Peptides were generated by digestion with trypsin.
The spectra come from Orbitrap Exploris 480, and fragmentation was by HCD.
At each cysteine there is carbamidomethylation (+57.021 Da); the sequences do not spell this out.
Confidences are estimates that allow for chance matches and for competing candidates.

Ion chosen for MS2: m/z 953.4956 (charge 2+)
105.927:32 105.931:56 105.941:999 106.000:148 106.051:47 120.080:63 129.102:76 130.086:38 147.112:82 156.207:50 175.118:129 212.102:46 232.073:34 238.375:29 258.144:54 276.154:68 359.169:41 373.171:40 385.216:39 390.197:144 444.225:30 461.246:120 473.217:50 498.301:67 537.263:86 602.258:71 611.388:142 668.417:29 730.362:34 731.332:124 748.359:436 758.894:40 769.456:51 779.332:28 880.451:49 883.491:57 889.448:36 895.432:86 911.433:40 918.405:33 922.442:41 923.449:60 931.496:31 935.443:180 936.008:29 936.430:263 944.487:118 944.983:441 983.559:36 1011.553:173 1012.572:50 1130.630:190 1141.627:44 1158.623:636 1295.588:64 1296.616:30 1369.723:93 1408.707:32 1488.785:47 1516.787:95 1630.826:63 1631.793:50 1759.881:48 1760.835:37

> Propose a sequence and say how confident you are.
  REVLLGTNQFPNFNEK | 0.99

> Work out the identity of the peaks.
{"y1+": 147.112, "y2+": 276.154, "y3+": 390.197, "y4+": 537.263, "y6+": 748.359, "y7+": 895.432, "y11+": 1295.588, "y12+": 1408.707, "b3+": 385.216, "b4+": 498.301, "b5+": 611.388, "b6+": 668.417, "b7+": 769.456, "b8+": 883.491, "b9+": 1011.553, "b10+": 1158.623, "b12+": 1369.723, "b13+": 1516.787, "b13++": 758.894, "b14+": 1630.826, "b15+": 1759.881, "b15++": 880.451, "y1-H2O+": 129.102, "y1-NH3+": 130.086, "y2-H2O+": 258.144, "y3-NH3+": 373.171, "y6-H2O+": 730.362, "y6-NH3+": 731.332, "a9+": 983.559, "a10+": 1130.630, "a13+": 1488.785, "precursor-H2O++": 944.487, "precursor-NH3++": 944.983, "int(PN)": 212.102, "int(FPN)": 359.169, "int(PNFNE)": 602.258, "immonium F": 120.080}

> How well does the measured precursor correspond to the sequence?
Expected m/z 953.4945; deviation +1.1 ppm.